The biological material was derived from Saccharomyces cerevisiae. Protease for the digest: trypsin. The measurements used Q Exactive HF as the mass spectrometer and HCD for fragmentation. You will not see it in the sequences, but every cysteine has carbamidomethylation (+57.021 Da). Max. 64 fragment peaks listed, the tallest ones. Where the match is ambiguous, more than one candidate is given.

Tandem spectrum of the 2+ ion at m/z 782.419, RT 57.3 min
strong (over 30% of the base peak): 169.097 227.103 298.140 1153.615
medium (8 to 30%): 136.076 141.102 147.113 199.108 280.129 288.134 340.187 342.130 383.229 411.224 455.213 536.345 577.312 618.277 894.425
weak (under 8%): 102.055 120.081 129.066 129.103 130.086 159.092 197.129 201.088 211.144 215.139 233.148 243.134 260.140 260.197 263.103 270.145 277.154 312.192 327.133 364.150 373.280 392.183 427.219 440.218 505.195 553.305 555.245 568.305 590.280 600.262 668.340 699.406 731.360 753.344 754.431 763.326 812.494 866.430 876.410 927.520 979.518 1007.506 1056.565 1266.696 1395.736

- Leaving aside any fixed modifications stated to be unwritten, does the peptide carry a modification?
  None.

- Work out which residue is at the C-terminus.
  Lysine (K)

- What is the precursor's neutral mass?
  1562.823 Da, calculated as (m/z − 1.00728) × 2.

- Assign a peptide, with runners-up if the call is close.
  #1 APEIPEDLYYLIK [99%]

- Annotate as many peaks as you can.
  298.140  b3
1153.615  y9
227.103  int. PE
169.097  b2
383.229  a4
141.102  a2
340.187  int. PEI
342.130  int. PED
618.277  int. PEDLY
455.213  int. IPED
536.345  y4
199.108  int. PE-CO
411.224  b4
280.129  b3-H2O
136.076  imm Y
577.312  y9++
147.113  y1
440.218  int. LYY
102.055  imm E
270.145  a3
215.139  int. EI-CO
243.134  int. EI
699.406  y5
260.197  y2
373.280  y3
812.494  y6
129.103  y1-H2O
277.154  int. LY
927.520  y7
1056.565  y8
1266.696  y10
392.183  int. DLY
553.305  int. LYYL
130.086  y1-NH3
555.245  int. DLYY
1395.736  y11
327.133  int. YY
211.144  int. IP
568.305  y9-H2O++

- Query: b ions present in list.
  b2, b3 and b4.